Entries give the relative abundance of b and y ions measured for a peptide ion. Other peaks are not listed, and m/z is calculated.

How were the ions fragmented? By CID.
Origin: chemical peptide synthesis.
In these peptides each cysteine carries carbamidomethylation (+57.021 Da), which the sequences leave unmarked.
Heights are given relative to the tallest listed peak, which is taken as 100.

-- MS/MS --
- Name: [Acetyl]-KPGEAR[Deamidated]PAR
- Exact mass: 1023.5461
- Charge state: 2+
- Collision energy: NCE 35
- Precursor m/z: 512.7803
 mass/charge    rel. int.          Ion
--------------------------------------
     175.119           11          y_1
     246.156            1          y_2
     250.651            2        y_4²⁺
     268.166           43          b_2
     325.187           14          b_3
     341.680            2        b_6²⁺
     343.209          100          y_3
     350.690            1        y_6²⁺
     379.201            2        y_7²⁺
     390.206            2        b_7²⁺
     425.725            2        b_8²⁺
     427.728           68        y_8²⁺
     454.230           49          b_4
     500.294           33          y_4
     525.267           18          b_5
     571.331           53          y_5
     682.352           25          b_6
     700.374            9          y_6
     757.395           76          y_7
     779.405            2          b_7
     850.442            9          b_8
     854.448           52          y_8

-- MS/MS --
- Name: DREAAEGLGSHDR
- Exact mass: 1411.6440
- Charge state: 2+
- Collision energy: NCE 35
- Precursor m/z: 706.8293
 mass/charge    rel. int.          Ion
--------------------------------------
     272.135            1          b_2
     401.178            2          b_3
     543.252            1          b_5
     562.260            2       b_11²⁺
     571.258            4          y_5
     619.773            5       b_12²⁺
     649.316          100       y_12²⁺
     672.295           10          b_6
     684.342            2          y_6
     741.364           15          y_7
     842.400            2          b_8
     870.406            3          y_8
     941.444            3          y_9
     986.454            2         b_10
    1012.481            5         y_10
    1123.513            7         b_11
    1141.523            5         y_11
    1238.540           20         b_12

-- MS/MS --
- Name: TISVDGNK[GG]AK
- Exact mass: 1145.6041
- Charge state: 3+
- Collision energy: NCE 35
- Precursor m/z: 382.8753
 mass/charge    rel. int.          Ion
--------------------------------------
     147.113            1          y_1
     215.139           16          b_2
     218.150            3          y_2
     287.669            1        y_4²⁺
     302.171            1          b_3
     316.180            3        y_5²⁺
     373.693            9        y_6²⁺
     423.227            3        y_7²⁺
     460.288            2          y_3
     466.743          100        y_8²⁺
     500.757           10        b_9²⁺
     516.266            2          b_5
     523.285            1        y_9²⁺
     574.331            1          y_4
     746.379           12          y_6